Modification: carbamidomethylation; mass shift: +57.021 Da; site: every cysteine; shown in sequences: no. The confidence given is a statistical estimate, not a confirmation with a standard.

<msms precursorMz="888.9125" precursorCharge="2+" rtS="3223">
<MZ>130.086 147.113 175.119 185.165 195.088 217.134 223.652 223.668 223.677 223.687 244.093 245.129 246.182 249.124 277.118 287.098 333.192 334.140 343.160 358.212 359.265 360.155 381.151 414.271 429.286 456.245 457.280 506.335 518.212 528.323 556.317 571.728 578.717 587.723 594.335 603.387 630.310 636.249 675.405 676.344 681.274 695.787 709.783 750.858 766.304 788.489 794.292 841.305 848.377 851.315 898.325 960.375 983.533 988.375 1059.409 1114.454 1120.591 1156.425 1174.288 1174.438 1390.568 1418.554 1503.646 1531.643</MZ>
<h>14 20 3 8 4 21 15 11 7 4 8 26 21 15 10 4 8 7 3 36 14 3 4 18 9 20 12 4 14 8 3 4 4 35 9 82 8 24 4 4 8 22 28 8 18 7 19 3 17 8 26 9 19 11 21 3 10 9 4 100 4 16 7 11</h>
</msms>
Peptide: FEGCYHGHADPFLVK
P(correct): 99%
Modifications: only the fixed ones | Precursor error: +0.8 ppm | Backbone bonds with an ion: 12 of 14 | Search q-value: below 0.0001 | From protein: glutamate-1-semialdehyde 2,1-aminomutase (KK1_024459, A0A151SFI4) | Location: 182-196 | Observed mass: 1775.810 Da | Residues whose order the peaks leave open: F1-E2, C4-Y5
What each peak is:
mz,ion
1174.438,b(10)
603.387,y(5)
358.212,internal PFL
587.723,b(10)^2
709.783,b(12)^2
245.129,internal PF
636.249,b(11)^2
217.134,internal PF-28
246.182,y(2)
1059.409,b(9)
147.113,y(1)
983.533,y(9)
794.292,b(6)
766.304,a(6)
1418.554,b(12)
249.124,a(2)
130.086,y(1)-17
359.265,y(3)
457.280,internal PFLV
988.375,b(8)
1531.643,b(13)
1120.591,y(10)
277.118,b(2)
960.375,a(8)
1156.425,b(10)-18
851.315,b(7)
750.858,y(13)^2
334.140,b(3)
1503.646,a(13)
578.717,b(10)-18^2
1390.568,a(12)
381.151,internal GHAD
506.335,y(4)
195.088,internal HG
360.155,internal DPF

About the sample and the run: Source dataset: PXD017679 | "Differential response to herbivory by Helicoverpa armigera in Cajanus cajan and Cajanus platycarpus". The biological material was derived from Cajanus cajan. Experimental condition: material: leaf. Cleaved with trypsin. The instrument was Q Exactive HF.